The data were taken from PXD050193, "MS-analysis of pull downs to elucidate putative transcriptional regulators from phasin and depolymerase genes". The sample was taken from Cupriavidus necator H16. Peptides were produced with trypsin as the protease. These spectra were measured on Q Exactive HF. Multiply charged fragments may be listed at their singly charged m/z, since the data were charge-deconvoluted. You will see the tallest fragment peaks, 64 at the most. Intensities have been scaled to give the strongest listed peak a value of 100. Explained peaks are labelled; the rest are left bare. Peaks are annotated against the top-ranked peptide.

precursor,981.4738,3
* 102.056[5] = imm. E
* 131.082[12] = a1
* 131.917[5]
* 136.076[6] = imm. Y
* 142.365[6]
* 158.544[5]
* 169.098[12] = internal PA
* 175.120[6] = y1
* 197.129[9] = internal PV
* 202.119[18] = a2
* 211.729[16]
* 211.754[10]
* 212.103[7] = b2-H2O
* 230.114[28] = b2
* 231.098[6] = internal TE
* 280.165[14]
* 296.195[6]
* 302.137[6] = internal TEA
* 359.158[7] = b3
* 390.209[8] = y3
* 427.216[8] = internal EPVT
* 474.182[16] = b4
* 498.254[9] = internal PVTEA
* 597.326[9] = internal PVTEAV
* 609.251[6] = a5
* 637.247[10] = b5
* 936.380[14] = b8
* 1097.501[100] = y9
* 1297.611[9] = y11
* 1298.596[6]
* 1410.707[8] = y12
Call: (+57.02)-TAEDYLGEPVTEAVITVPAYFNDSQR
Certainty: 40%
Neutral mass: 2941.400 Da